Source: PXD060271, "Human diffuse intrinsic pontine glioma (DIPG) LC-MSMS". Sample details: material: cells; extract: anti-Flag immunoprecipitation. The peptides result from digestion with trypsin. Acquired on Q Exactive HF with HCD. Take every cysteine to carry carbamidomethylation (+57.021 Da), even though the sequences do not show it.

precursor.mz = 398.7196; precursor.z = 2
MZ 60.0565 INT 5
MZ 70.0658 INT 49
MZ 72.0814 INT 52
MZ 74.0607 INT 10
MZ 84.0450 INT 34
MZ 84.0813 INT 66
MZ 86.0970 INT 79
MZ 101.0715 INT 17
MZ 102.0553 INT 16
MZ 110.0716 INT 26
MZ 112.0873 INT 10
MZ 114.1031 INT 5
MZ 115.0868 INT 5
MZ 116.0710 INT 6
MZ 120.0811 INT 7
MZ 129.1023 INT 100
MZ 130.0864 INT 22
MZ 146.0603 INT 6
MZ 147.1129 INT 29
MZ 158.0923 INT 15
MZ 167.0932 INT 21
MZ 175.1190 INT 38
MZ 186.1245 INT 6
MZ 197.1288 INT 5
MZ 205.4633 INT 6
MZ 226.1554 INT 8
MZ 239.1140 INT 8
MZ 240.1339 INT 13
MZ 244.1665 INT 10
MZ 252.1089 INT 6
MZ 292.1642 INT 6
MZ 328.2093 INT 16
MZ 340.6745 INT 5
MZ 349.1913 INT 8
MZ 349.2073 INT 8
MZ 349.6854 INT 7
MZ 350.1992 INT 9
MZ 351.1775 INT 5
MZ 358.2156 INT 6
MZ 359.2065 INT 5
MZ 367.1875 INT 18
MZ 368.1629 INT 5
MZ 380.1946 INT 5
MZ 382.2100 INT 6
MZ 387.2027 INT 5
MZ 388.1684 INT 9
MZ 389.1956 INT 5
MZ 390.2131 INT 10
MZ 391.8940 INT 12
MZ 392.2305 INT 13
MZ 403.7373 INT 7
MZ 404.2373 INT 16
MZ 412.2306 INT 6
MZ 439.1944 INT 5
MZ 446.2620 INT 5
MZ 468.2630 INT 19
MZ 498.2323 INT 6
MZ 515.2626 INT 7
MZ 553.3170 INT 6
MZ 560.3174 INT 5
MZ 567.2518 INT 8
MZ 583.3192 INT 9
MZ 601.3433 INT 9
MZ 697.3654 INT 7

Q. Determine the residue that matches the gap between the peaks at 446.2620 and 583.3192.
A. The distance between the peaks is 137.0572, which fits the residue mass of histidine (H), 137.0589.

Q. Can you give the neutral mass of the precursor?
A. Taking the proton mass 1.00728 off the m/z and then multiplying by 2 gives 795.425 Da.

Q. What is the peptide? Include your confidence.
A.
1. VNHEGIK | 95%

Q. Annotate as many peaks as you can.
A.
72.0814 → V immonium
84.0450 → E-H2O immonium
84.0813 → K-NH3 immonium
86.0970 → L/I immonium
102.0553 → E immonium
110.0716 → H immonium
129.1023 → y1-H2O
130.0864 → y1-NH3
147.1129 → y1
186.1245 → a2
292.1642 → y5 2+
340.6745 → y6-NH3 2+
351.1775 → b3
446.2620 → y4
583.3192 → y5
697.3654 → y6

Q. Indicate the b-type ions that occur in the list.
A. b3.

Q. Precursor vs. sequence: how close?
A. Using the theoretical m/z of 398.7192, one obtains an error of +0.9 ppm.